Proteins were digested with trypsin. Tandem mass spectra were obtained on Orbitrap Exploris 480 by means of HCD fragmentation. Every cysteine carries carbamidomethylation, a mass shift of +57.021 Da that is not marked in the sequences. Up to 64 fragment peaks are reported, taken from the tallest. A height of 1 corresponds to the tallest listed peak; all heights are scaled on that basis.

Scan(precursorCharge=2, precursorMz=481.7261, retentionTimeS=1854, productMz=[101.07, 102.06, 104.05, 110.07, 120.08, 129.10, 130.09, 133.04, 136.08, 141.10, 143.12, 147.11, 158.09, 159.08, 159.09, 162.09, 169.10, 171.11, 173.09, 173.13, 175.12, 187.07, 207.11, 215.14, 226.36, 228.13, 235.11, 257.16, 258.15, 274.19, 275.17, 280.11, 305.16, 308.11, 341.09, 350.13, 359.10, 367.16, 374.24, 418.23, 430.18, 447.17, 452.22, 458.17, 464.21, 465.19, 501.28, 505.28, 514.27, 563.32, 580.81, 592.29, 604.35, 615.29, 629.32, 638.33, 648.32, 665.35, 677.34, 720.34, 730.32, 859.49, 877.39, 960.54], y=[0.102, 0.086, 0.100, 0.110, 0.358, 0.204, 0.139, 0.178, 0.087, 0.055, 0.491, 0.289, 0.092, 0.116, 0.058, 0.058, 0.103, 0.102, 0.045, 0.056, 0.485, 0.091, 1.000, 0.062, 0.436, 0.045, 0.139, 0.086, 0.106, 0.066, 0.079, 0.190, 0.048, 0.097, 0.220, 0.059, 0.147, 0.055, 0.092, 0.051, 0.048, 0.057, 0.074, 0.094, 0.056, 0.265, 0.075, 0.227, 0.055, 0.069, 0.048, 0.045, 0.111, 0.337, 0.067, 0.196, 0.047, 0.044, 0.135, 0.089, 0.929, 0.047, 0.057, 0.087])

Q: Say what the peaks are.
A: 147.11 y1 +K, 374.24 y3 +VQ, 505.28 y4 +M, 604.35 y5 +V, 359.10 b3 +(-17.03)-QSC, 458.17 b4 +V, 129.10 y1-H2O, 130.09 y1-NH3, 257.16 y2-H2O, 258.15 y2-NH3, 341.09 b3-H2O, 430.18 a4, 101.07 immonium Q, 104.05 immonium M, 133.04 immonium C(cam)

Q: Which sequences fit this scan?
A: (-17.03)-QSCVMVQK [confident, 99%]

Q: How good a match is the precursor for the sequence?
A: Expected m/z 481.7253; deviation +1.6 ppm.